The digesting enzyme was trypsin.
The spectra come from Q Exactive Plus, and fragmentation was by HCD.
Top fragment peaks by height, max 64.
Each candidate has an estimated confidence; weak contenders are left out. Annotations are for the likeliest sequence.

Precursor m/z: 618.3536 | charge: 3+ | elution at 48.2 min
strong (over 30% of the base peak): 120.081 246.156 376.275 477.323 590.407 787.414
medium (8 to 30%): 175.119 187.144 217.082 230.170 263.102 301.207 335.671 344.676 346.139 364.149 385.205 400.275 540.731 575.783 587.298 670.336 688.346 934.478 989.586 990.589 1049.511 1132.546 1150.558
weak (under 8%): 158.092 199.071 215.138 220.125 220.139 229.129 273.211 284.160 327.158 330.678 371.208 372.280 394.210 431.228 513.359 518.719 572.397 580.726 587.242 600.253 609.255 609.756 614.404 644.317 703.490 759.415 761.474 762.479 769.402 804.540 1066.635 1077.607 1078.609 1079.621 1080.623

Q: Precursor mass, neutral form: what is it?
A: Using (m/z − 1.00728) × 3, the mass is 1852.039 Da.

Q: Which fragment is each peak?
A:
376.275: y(1) +K(tmt)
477.323: y(2) +T
590.407: y(3) +L
703.490: y(4) +I
804.540: y(5) +T
1066.635: y(7) +FD
587.298: b(3) +(tmt)-DNQ
688.346: b(4) +T
787.414: b(5) +V
934.478: b(6) +F
1049.511: b(7) +D
1150.558: b(8) +T
572.397: y(3)-H2O
670.336: b(4)-H2O
769.402: b(5)-H2O
1132.546: b(8)-H2O
759.415: a(5)
187.144: internal TI-CO
199.071: internal DT-H2O
215.138: internal TI
217.082: internal DT
263.102: internal FD
346.139: internal FDT-H2O
364.149: internal FDT
120.081: imm F
230.170: cleaved tag

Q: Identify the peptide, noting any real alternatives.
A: (tmt)-DNQTVFDTILTK(tmt)
Reliability: firm
Also possible: none in contention
Probably co-isolated: (tmt)-AVLTFLDAR, 2+, precursor 617.87. Ions: y(1) 175.119, y(2) 246.156, b(2) 400.275, b(3) 513.359, b(4) 614.404, b(5) 761.474, b(7) 989.586